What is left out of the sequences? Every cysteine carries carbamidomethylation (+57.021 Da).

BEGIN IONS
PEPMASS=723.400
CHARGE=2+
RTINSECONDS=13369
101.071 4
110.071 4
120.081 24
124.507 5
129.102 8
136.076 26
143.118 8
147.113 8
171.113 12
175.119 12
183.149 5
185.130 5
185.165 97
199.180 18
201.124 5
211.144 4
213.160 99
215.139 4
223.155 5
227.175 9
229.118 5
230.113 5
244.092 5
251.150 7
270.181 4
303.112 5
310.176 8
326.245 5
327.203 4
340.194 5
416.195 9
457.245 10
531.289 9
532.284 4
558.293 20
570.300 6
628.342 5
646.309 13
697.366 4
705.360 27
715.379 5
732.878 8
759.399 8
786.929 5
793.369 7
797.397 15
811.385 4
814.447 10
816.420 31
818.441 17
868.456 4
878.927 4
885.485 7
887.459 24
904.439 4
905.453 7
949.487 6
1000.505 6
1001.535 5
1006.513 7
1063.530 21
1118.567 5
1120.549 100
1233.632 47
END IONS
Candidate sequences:
#1 VLIGGGMIFTFYK: 0.99
Molecular formula: C71H108N14O16S
Matched intensity: 67%
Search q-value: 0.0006
Order taken from the database: V1-L2
Annotated peaks: 120.081 imm. F, 129.102 y1-H2O, 136.076 imm. Y, 143.118 internal-IG-CO, 147.113 y1, 171.113 internal-IG, 185.165 a2, 199.180 internal-LI-CO, 213.160 b2, 227.175 internal-LI, 303.112 internal-GGGM, 310.176 y2, 326.245 b3, 457.245 y3, 558.293 y4, 628.342 b7, 705.360 y5, 818.441 y6, 949.487 y7, 1006.513 y8, 1063.530 y9, 1120.549 y10, 1233.632 y11

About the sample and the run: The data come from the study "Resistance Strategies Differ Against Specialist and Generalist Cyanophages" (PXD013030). Recorded for this sample: organism: Synechococcus; treatment: cyanophage infection. Digestion of the proteins employed trypsin. Fragment spectra were generated by HCD and measured on Q Exactive.